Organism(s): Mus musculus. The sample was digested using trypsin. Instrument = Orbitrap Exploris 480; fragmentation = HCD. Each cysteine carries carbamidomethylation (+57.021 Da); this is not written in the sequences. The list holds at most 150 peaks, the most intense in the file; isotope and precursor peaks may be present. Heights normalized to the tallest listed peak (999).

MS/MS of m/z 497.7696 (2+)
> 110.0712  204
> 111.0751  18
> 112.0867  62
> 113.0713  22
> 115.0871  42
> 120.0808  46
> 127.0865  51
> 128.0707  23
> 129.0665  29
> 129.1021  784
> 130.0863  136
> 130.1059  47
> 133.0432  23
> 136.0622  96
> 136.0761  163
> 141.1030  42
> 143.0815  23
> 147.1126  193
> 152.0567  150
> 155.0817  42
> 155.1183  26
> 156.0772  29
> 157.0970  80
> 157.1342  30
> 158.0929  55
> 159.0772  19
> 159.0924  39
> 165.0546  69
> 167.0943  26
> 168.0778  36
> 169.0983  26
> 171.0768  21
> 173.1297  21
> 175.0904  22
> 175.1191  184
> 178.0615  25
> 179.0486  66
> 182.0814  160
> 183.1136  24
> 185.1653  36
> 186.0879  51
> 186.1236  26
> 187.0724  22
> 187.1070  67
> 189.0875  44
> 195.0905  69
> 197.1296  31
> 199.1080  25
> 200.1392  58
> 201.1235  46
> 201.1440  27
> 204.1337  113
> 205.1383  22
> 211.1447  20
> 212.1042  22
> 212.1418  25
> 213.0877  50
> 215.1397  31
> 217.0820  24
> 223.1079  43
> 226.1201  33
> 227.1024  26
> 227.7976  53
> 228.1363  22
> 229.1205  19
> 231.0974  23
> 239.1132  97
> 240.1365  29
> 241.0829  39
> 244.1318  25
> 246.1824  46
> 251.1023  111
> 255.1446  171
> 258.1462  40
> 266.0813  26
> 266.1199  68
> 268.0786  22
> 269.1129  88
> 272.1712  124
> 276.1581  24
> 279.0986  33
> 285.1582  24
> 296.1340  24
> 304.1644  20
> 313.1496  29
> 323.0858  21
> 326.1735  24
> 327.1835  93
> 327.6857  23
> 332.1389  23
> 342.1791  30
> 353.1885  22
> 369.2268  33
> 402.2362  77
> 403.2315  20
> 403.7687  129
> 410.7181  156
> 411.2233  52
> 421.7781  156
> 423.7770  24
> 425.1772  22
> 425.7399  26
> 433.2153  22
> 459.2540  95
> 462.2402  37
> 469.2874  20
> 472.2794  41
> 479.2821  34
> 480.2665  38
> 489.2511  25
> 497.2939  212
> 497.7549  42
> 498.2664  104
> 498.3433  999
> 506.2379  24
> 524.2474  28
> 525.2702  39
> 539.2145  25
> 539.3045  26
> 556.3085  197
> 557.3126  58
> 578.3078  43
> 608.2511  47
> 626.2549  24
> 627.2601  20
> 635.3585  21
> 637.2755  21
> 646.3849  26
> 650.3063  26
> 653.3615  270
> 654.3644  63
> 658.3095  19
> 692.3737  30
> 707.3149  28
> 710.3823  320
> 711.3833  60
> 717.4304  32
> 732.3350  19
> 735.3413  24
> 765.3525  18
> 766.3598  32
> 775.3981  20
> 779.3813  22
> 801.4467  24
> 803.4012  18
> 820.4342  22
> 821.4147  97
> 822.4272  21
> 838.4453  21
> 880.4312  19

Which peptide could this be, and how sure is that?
{"GVQGPPGPTGK": "99%"}

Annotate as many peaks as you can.
  129.10 a2
  130.09 y1-NH3
  130.11 a2 isotope
  147.11 y1
  157.10 b2
  186.12 y2-H2O
  187.11 y2-NH3
  204.13 y2
  205.14 y2 isotope
  285.16 b3
  313.15 internal-GPTG
  327.18 y7 2+
  327.69 y7 2+ isotope
  342.18 b4
  402.24 y4
  410.72 y9-H2O 2+
  411.22 y9-H2O 2+ isotope
  459.25 y5
  489.25 precursor-NH3 2+
  556.31 y6
  557.31 y6 isotope
  653.36 y7
  654.36 y7 isotope
  692.37 y8-H2O
  710.38 y8
  711.38 y8 isotope
  820.43 y9-H2O
  821.41 y9-NH3
  838.45 y9